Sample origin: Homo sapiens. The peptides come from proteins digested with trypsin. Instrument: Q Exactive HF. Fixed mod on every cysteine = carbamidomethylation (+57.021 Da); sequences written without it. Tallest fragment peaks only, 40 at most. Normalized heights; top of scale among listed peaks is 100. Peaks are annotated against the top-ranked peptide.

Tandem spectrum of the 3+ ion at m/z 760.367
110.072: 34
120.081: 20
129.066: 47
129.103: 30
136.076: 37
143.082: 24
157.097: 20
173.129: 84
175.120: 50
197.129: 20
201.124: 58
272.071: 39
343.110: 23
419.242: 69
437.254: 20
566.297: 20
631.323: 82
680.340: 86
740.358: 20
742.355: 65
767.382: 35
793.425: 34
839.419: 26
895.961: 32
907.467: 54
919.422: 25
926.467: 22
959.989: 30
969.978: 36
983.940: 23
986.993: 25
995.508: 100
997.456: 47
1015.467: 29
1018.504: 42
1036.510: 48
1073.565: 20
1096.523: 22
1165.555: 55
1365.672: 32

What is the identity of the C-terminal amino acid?
R, arginine.

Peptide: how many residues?
A total of 18 residues.

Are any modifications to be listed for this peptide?
No, none.

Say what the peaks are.
175.120 → y1 +R
437.254 → y3 +VY
566.297 → y4 +E
680.340 → y5 +N
793.425 → y6 +L
907.467 → y7 +N
1036.510 → y8 +E
1165.555 → y9 +E
839.419 → y13++
895.961 → y14++ +L
959.989 → y15++ +Q
995.508 → y16++ +A
1015.467 → b8
419.242 → y3-H2O
1018.504 → y8-H2O
986.993 → y16-NH3++
272.071 → b2-H2O
343.110 → b3-H2O
740.358 → b6-H2O
997.456 → b8-H2O
1096.523 → b9-H2O
136.076 → imm Y

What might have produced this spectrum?
ECAQLRQEVEENLNEVYR
P(correct): 0.99